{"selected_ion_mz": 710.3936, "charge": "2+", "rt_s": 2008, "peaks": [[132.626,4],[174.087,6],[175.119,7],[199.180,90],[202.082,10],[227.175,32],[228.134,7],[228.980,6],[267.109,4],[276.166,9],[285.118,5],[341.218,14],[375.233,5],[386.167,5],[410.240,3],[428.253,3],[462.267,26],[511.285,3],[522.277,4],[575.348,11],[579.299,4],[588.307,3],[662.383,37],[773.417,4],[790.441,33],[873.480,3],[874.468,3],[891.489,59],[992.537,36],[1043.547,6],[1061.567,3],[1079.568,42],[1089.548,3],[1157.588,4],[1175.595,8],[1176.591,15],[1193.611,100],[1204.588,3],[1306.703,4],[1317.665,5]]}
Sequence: LINSTTQSISVTR [very high]
Modifications: none
Elemental formula: C59H106N18O22
Calculated mass: 1418.7729 Da
Share of listed intensity explained: 92%
Bonds covered: 12 of 12
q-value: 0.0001
Order taken from the database: none
Interpreted peaks: 174.09 = int NS-CO, 175.12 = y(1), 199.18 = a(2), 202.08 = int NS, 227.18 = b(2), 228.13 = int IN, 276.17 = y(2), 341.22 = b(3), 375.23 = y(3), 410.24 = b(4)-H2O, 428.25 = b(4), 462.27 = y(4), 511.29 = b(5)-H2O, 575.35 = y(5), 588.31 = y(11)-H2O++, 662.38 = y(6), 773.42 = y(7)-NH3, 790.44 = y(7), 873.48 = y(8)-H2O, 874.47 = y(8)-NH3, 891.49 = y(8), 992.54 = y(9), 1061.57 = y(10)-H2O, 1079.57 = y(10), 1175.60 = y(11)-H2O, 1176.59 = y(11)-NH3, 1193.61 = y(11), 1306.70 = y(12)

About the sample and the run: Sample details: organism: Metallosphaera javensis; material: whole cells; treatment: none (host monoculture). Protease for the digest: trypsin. Fragmentation: HCD; instrument: Orbitrap Exploris 480.